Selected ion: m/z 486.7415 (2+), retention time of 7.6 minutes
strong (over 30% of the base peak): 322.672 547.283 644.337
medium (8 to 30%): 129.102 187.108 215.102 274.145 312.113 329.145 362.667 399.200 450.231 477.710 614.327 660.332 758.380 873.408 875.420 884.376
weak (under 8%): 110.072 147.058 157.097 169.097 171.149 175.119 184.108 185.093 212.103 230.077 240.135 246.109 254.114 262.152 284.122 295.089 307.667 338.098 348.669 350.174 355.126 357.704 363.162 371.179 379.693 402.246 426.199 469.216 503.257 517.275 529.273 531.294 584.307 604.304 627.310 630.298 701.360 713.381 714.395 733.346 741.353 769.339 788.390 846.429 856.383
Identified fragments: 175.119 [y(1)], 262.152 [y(2)], 450.231 [y(4)], 547.283 [y(5)], 274.145 [y(5)^2], 644.337 [y(6)], 322.672 [y(6)^2], 758.380 [y(7)], 379.693 [y(7)^2], 873.408 [y(8)], 215.102 [b(2)], 329.145 [b(3)], 426.199 [b(4)], 529.273 [y(5)-18], 627.310 [y(6)-17], 741.353 [y(7)-17], 371.179 [y(7)-17^2], 856.383 [y(8)-17], 187.108 [a(2)], 157.097 [int(PS-28)], 184.108 [int(NP-28)], 185.093 [int(PS)], 212.103 [int(NP)], 230.077 [int(DN)]
Top hit: VDNPPSTSR (prob. 0.99)
Modifications: none
Molecular formula: C39H65N13O16
Share of listed intensity explained: 63%
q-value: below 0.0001
Precursor neutral mass: 971.468 Da

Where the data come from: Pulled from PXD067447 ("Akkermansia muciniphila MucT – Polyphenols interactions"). Sample from Akkermansia muciniphila ATCC BAA-835. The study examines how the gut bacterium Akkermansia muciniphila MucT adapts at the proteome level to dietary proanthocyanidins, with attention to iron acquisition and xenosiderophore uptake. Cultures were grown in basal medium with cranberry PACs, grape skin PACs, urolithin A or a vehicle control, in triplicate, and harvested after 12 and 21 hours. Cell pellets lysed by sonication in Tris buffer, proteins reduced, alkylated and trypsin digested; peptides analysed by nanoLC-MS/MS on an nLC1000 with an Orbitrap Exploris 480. The digestion used trypsin. Instrument = Orbitrap Exploris 480; fragmentation = HCD.